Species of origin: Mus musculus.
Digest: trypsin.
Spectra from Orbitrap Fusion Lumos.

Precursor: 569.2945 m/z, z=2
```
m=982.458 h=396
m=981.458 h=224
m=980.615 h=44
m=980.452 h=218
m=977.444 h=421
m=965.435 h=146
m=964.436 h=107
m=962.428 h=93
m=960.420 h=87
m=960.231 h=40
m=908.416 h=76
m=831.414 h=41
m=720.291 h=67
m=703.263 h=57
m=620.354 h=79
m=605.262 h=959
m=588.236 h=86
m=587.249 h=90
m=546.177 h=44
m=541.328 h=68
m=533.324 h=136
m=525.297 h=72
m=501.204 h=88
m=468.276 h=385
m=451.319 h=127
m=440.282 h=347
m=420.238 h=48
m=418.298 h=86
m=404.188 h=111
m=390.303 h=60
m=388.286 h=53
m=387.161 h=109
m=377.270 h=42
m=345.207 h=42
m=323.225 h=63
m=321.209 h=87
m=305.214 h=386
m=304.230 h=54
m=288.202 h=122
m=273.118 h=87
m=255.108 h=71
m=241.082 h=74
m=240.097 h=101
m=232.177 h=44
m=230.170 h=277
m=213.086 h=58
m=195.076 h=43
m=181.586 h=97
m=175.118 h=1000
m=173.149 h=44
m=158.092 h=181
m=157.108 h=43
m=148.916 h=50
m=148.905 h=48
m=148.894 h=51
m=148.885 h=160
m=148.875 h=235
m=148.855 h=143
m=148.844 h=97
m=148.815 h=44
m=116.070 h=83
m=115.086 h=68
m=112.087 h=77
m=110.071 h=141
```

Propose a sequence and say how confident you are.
{"[+304.2071]-IDSNGGDR": 0.98}

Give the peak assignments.
175.118 is y(1); 404.188 is y(4); 605.262 is y(6); 720.291 is y(7); 418.298 is b(1); 533.324 is b(2); 620.354 is b(3); 157.108 is y(1)-H2O; 158.092 is y(1)-NH3; 273.118 is y(2)-NH3; 387.161 is y(4)-NH3; 501.204 is y(5)-NH3; 587.249 is y(6)-H2O; 588.236 is y(6)-NH3; 703.263 is y(7)-NH3; 831.414 is b(6)-NH3; 390.303 is a(1); 112.087 is Imm-R-NH3; 305.214 is whole tag

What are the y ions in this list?
y1, y4, y6 and y7.

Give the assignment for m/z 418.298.
That peak, m/z 418.298, is b(1): the first residue (I), charge 1+.

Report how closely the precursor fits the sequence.
By calculation the m/z is 569.2946, which means an error of -0.2 ppm.

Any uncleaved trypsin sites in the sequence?
No missed sites.